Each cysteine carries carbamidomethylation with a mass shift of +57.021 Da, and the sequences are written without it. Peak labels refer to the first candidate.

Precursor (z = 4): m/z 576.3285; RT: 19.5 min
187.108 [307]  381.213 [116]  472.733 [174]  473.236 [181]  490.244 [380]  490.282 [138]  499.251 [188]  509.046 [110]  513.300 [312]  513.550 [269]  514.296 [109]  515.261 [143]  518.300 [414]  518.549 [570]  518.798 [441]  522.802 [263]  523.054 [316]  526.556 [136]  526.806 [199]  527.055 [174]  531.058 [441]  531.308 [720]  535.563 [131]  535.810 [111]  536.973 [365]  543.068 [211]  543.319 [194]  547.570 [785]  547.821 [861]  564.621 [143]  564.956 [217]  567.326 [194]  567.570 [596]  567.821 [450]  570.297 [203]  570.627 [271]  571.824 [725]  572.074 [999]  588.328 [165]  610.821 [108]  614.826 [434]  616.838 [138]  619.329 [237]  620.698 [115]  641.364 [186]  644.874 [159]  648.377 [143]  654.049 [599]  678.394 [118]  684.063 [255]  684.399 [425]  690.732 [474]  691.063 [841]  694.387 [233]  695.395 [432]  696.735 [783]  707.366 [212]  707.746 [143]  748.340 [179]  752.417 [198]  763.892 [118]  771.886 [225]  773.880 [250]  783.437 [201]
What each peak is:
* 187.11 = a2
* 381.21 = y3
* 522.80 = y18^4
* 523.05 = y18^4+i
* 536.97 = b14^3
* 547.57 = y19^4
* 547.82 = y19^4+i
* 571.82 = p-H2O^4
* 572.07 = p-NH3^4
* 588.33 = y10^2
* 641.36 = b17^3
* 644.87 = y11^2
* 654.05 = y17^3
* 684.06 = b18^3
* 684.40 = b18^3+i
* 694.39 = y6
* 695.40 = y12^2
* 696.74 = y18^3
* 707.75 = b19^3
* 752.42 = y13^2
Plausible peptides: {"DVQTKKVNTLIRPDGQKKAY": "99%"}
Mods: none | Monoisotopic mass: 2301.2805 Da | Species: Chlamydomonas reinhardtii | Measured neutral mass: 2301.285 Da

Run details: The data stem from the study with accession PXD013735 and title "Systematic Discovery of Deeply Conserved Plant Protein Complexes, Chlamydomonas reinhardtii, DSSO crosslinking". Organism(s): Chlamydomonas reinhardtii. Conditions of this sample: run type: fraction series; strain: UTEX 90; material: whole-cell native extract; treatment: DSSO crosslinking (0.5 mM, 1 hour); extract: size exclusion chromatography fraction of native extract; fraction: SEC fraction 6. The proteins were cleaved with chymotrypsin. Instrument: Orbitrap Fusion Lumos, CID.